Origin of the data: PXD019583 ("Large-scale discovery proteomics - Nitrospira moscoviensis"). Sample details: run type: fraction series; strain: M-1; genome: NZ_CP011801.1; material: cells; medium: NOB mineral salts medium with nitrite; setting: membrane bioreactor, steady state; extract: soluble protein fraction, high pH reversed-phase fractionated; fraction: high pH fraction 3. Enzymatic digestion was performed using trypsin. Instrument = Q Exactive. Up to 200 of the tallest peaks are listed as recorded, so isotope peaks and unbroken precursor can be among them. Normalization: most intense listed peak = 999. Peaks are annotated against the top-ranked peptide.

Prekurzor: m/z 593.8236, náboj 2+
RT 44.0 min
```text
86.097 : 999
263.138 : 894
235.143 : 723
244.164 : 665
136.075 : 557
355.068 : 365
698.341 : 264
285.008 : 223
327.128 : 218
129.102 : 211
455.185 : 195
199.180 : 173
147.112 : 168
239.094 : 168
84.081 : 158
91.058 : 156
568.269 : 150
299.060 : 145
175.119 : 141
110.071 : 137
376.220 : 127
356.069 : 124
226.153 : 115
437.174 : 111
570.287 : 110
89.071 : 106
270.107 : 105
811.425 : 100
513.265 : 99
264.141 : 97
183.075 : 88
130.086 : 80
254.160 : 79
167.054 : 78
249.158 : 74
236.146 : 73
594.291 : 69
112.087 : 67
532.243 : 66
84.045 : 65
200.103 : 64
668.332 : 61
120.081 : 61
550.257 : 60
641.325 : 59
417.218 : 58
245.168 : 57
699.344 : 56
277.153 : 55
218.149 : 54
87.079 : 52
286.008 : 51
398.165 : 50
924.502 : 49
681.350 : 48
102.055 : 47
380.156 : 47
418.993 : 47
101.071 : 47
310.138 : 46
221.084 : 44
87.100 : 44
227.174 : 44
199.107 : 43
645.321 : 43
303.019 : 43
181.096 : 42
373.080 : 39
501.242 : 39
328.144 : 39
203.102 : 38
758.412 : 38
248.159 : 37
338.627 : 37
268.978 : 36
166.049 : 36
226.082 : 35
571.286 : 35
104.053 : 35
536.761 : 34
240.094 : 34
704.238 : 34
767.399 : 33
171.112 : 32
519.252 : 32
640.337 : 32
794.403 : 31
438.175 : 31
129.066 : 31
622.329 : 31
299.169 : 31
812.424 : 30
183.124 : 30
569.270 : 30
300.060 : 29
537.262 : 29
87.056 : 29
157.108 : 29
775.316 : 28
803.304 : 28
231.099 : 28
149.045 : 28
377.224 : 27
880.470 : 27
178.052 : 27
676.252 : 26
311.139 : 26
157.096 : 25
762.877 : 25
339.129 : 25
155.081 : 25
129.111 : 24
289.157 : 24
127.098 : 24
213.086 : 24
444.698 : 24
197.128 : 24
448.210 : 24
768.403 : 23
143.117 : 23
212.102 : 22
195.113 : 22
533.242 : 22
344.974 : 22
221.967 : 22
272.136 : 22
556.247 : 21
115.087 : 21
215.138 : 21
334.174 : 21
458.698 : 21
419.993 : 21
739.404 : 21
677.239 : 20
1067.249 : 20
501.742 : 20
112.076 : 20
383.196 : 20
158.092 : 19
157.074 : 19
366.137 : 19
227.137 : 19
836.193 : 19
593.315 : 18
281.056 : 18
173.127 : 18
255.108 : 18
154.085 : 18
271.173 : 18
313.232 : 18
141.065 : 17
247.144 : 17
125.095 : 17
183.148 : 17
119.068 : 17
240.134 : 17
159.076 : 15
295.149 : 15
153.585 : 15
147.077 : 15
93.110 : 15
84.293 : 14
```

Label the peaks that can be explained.
147.112 y(1) +K | 244.164 y(2) +P | 513.265 y(5) +PGD | 570.287 y(6) +G | 641.325 y(7) +A | 698.341 y(8) +G | 811.425 y(9) +I | 924.502 y(10) +I | 263.138 b(2) +VY | 376.220 b(3) +I | 129.102 y(1)-H2O | 130.086 y(1)-NH3 | 226.153 y(2)-H2O | 227.137 y(2)-NH3 | 794.403 y(9)-NH3 | 235.143 a(2) | 101.071 internal-GA-CO | 129.066 internal-GA | 143.117 internal-IG-CO | 155.081 internal-GP | 171.112 internal-IG | 199.180 internal-II-CO | 212.102 internal-GPG | 213.086 internal-DP | 227.174 internal-II | 249.158 internal-YI-CO | 270.107 internal-PGD | 277.153 internal-YI | 299.169 internal-IGAG | 327.128 internal-GPGD | 84.081 immonium K-NH3 | 86.097 immonium L/I | 136.075 immonium Y | 87.100 immonium L/I iso1 | 236.146 a(2) iso1 | 245.168 y(2) iso1 | 264.141 b(2) iso1 | 377.224 b(3) iso1 | 571.286 y(6) iso1 | 699.344 y(8) iso1 | 812.424 y(9) iso1

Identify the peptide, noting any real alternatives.
VYIIGAGPGDPK
Estimated probability: 99%

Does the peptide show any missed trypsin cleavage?
It has none.

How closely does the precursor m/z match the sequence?
That is an error of -5.7 ppm, since the calculated m/z is 593.8270.

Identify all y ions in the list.
y1, y2, y5, y6, y7, y8, y9 and y10.